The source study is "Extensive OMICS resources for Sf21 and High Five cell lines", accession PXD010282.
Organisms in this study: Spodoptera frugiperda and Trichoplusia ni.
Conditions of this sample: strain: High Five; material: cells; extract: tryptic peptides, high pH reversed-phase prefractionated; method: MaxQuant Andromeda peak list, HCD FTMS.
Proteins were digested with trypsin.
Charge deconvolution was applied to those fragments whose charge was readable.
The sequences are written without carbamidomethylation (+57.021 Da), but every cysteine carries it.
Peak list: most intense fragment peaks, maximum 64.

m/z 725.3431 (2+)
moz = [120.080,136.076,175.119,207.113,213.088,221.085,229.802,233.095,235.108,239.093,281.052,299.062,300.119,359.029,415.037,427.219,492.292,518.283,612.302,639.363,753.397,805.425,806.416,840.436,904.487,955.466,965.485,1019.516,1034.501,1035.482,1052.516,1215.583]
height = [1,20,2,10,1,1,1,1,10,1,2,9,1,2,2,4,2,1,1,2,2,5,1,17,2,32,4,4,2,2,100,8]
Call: AYYPN[Deamidated]SNFGFIR
Reliability: very high, 99%
Mass error: -0.6 ppm | Intensity explained: 83% | Bonds covered: 8 of 11 | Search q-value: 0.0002 | Stretches of unproven order: A1-Y2, G9-I11
Ion assignments: F immonium = 120.08; Y immonium = 136.08; y1+ = 175.12; a2+ = 207.11; int(PN[Deamidated]) = 213.09; b2+ = 235.11; int(PN[Deamidated]S) = 300.12; y4+ = 492.29; y5+ = 639.36; y6+ = 753.40; y7+ = 840.44; y8+ = 955.47; y9-H2O+ = 1034.50; y9-NH3+ = 1035.48; y9+ = 1052.52; y10+ = 1215.58